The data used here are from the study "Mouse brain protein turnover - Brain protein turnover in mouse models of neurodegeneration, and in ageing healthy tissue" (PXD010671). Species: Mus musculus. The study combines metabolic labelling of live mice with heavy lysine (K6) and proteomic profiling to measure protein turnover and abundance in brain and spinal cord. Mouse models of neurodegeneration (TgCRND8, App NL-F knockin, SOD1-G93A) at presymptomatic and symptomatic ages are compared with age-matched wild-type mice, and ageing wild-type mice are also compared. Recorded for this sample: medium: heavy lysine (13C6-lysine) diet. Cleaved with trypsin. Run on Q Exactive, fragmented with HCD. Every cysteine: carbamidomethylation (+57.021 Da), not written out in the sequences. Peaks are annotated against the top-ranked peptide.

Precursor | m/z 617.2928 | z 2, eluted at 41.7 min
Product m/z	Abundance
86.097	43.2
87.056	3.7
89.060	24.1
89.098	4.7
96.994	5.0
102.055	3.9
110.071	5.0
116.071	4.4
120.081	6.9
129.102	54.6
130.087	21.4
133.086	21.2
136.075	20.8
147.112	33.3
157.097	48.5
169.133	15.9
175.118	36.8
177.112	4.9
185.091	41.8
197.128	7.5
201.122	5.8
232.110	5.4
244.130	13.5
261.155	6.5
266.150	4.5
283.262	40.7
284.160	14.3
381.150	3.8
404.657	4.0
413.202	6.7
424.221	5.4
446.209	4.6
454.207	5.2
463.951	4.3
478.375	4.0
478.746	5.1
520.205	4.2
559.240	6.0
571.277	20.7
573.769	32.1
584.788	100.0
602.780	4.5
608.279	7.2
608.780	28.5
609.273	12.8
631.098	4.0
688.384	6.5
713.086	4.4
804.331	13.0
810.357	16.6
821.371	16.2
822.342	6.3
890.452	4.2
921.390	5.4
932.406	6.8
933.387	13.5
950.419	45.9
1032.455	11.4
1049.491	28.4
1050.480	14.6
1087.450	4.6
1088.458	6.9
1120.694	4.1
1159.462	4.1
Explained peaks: 147.11 -> y1 +K | 261.16 -> y2 +N | 424.22 -> y3 +Y | 821.37 -> y6 +FVE(+21.98) | 950.42 -> y7 +E | 1049.49 -> y8 +V | 573.77 -> y9 2+ +P | 185.09 -> b2 +SP | 284.16 -> b3 +V | 413.20 -> b4 +E | 810.36 -> b7 +FVE(+21.98) | 1087.45 -> b9 +YN | 129.10 -> y1-H2O | 130.09 -> y1-NH3 | 244.13 -> y2-NH3 | 932.41 -> y7-H2O | 933.39 -> y7-NH3 | 1032.46 -> y8-NH3 | 266.15 -> b3-H2O | 157.10 -> a2 | 608.28 -> parent-H2O 2+ | 608.78 -> parent-NH3 2+ | 169.13 -> internal PV-CO | 197.13 -> internal PV | 87.06 -> immonium N | 102.06 -> immonium E | 120.08 -> immonium F | 136.08 -> immonium Y
Candidates, best first:
- SPVEFVEYNK plus a sodium ion in place of a proton (+21.982 Da), site not determined, probability 90%